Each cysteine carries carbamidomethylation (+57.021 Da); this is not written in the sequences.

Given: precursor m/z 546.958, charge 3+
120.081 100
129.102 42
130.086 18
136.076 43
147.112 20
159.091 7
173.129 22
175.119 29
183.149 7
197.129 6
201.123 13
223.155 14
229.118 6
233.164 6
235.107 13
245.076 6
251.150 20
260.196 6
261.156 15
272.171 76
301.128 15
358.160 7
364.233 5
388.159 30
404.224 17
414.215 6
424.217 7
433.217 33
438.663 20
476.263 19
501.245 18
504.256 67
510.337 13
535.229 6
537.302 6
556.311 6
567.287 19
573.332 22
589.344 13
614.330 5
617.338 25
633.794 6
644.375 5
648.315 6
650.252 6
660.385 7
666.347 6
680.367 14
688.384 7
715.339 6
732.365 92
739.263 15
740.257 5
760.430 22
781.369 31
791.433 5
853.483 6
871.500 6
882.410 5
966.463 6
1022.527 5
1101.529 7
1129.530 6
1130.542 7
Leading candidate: RFEALDFSYHILK (confidence 99%)
Calculated mass: 1637.8566 Da | Backbone bonds with an ion: 10 of 12 | Protein: CYFIP (MEDL_13095, A0A8S3QUP6) | Position in protein: 1516-1528 | Taxon: Mytilus edulis | Measured neutral mass: 1637.852 Da | Residues the ladder does not order: R1-E3
Fragment assignments: [(120.081, "Imm-F"), (129.102, "y1-H2O"), (130.086, "y1-NH3"), (136.076, "Imm-Y"), (147.112, "y1"), (201.123, "int LD-CO"), (223.155, "int HI-CO"), (229.118, "int LD"), (235.107, "int FS"), (251.150, "int HI"), (260.196, "y2"), (301.128, "int YH"), (364.233, "int HIL"), (388.159, "int SYH"), (414.215, "int YHI"), (433.217, "b3"), (501.245, "int SYHI"), (504.256, "b4"), (510.337, "y4"), (535.229, "int FSYH"), (589.344, "a5"), (617.338, "b5"), (633.794, "b10²⁺"), (715.339, "b6-NH3"), (732.365, "b6"), (760.430, "y6"), (966.463, "b8"), (1022.527, "y8"), (1101.529, "a9"), (1129.530, "b9"), (1130.542, "b9 13C")]

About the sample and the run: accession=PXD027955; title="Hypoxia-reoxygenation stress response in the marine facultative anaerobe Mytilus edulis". Biological source: Mytilus edulis. The study tests how isolated mitochondria of the blue mussel respond to acute hypoxia-reoxygenation stress (10 min anoxia then 15 min reoxygenation) compared with normoxic controls. Enriched mitochondrial phosphoproteins were analysed by label-free LC-MS/MS in five biological replicates per condition. Recorded for this sample: material: digestive gland mitochondria; extract: phosphoprotein enrichment; treatment: normoxic control. Proteins were subjected to digestion with trypsin. Recorded on Q Exactive.